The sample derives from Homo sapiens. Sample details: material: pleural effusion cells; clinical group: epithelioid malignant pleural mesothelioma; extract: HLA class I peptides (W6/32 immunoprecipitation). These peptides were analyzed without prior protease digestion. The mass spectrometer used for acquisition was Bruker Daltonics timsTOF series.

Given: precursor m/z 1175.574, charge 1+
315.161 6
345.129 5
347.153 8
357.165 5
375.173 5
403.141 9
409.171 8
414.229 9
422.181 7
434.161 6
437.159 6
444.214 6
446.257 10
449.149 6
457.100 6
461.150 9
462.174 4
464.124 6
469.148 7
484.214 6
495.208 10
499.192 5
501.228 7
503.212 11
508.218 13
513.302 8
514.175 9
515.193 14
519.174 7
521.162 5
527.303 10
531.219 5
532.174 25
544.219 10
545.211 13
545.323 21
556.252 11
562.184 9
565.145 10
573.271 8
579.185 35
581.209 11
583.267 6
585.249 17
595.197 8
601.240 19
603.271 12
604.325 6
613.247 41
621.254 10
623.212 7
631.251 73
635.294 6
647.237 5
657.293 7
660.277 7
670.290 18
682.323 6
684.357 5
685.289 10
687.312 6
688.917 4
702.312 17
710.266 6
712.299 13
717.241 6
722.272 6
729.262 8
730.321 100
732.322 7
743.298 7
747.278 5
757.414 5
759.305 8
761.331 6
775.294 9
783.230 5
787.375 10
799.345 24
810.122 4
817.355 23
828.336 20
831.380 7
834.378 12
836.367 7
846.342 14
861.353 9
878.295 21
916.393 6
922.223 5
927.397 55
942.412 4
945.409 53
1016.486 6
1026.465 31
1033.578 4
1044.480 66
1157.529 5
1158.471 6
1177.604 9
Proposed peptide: EESDAVVSQVL
Reliability: 99%
Modifications: none | Molecular formula: C49H82N12O21 | Matched intensity: 46% | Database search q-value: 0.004 | Order taken from the database: E1-D4
Identified fragments: 446.257 (y4), 545.323 (y5 +V), 461.150 (b4), 532.174 (b5 +A), 631.251 (b6 +V), 730.321 (b7 +V), 817.355 (b8 +S), 945.409 (b9 +Q), 1044.480 (b10 +V), 514.175 (b5-H2O), 613.247 (b6-H2O), 712.299 (b7-H2O), 799.345 (b8-H2O), 927.397 (b9-H2O), 1026.465 (b10-H2O), 1016.486 (a10), 315.161 (int(VSQ)), 403.141 (int(ESDA)), 414.229 (int(VVSQ))